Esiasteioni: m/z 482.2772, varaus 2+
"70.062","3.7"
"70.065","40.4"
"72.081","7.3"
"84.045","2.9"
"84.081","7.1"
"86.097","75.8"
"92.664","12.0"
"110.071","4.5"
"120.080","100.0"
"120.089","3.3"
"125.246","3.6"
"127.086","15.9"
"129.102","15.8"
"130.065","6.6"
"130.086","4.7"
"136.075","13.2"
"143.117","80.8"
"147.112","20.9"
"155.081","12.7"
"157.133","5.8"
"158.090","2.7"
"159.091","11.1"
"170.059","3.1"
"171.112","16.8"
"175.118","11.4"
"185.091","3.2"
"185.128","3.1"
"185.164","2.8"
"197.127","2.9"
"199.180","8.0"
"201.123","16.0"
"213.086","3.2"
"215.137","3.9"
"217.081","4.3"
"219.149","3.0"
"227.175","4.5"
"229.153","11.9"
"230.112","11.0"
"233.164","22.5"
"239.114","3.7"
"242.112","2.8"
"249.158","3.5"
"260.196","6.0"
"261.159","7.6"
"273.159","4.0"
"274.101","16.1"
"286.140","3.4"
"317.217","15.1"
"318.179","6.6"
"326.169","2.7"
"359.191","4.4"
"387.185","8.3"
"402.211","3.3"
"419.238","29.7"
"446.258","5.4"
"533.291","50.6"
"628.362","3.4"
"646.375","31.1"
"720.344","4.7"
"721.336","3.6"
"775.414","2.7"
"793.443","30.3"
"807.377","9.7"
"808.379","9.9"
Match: GLFLSEGLK
Assignment confidence: 0.99
Modifications: none | Molecular formula: C45H74N10O13 | Precursor mass error: -4.0 ppm | Bond coverage: 7 of 8 | From protein: Alpha-1-antitrypsin (SERPINA1, P01009) | Organism: Homo sapiens | Neutral mass: 962.540 Da | Residues whose order the peaks leave open: G1-L2
Marked peaks: 84.045 immonium E-H2O; 84.081 immonium K-NH3; 86.097 immonium L/I; 120.080 immonium F; 129.102 y1-H2O+; 130.086 y1-NH3+; 143.117 a2+; 147.112 y1+; 171.112 b2+; 201.123 internal LS; 217.081 internal SE; 233.164 internal LF-CO; 260.196 y2+; 261.159 internal LF; 274.101 internal SEG; 317.217 y3+; 318.179 b3+; 387.185 internal LSEG; 446.258 y4+; 533.291 y5+; 628.362 y6-H2O+; 646.375 y6+; 793.443 y7+

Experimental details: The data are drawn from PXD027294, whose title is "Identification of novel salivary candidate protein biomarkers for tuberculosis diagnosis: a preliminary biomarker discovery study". In terms of species, the sample is from Homo sapiens. Saliva from people presenting with symptoms suggestive of tuberculosis was profiled by label-free shotgun proteomics to find candidate diagnostic protein biomarkers. Eleven confirmed TB cases were age-matched with eleven patients with other respiratory diseases, and pooled TB and non-TB samples were also run. Proteins were cut into peptides with trypsin. Setup: Q Exactive, HCD.